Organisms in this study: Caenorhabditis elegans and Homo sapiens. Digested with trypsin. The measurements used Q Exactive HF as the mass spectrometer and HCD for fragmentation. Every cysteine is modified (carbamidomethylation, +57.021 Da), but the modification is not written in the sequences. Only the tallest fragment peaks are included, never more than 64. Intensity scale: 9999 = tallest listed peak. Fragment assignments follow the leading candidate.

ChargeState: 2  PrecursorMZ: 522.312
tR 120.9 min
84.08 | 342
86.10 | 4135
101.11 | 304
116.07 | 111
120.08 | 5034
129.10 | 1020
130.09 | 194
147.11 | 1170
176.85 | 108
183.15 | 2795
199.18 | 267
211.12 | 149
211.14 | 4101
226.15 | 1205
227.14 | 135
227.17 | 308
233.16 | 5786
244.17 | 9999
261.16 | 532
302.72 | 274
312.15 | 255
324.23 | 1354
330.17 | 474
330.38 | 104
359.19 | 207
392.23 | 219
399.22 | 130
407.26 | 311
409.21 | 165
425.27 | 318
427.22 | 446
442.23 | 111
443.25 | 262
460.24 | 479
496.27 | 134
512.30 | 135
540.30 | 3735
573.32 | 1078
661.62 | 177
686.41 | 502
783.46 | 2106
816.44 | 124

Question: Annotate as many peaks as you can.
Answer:
| m/z | ion |
|---|---|
| 147.11 | y1 |
| 244.17 | y2 |
| 359.19 | y3 |
| 460.24 | y4 |
| 573.32 | y5 |
| 686.41 | y6 |
| 783.46 | y7 |
| 392.23 | y7(2+) |
| 261.16 | b2 |
| 129.10 | y1-H2O |
| 130.09 | y1-NH3 |
| 226.15 | y2-H2O |
| 227.14 | y2-NH3 |
| 442.23 | y4-H2O |
| 233.16 | a2 |
| 183.15 | int IP-CO |
| 199.18 | int LL-CO |
| 211.14 | int IP |
| 227.17 | int LL |
| 312.15 | int LTD-H2O |
| 324.23 | int IPL |
| 330.17 | int LTD |
| 427.22 | int LTDP |
| 540.30 | int PLLTD |
| 84.08 | imm K-NH3 |
| 86.10 | imm L/I |
| 101.11 | imm K |
| 120.08 | imm F |

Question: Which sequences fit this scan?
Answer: FIPLLTDPK
Conf.: confident, 99%

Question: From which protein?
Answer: Epoxide hydrolase (CELE_W01A11.1, Q23068, Caenorhabditis elegans), residues 161 to 169.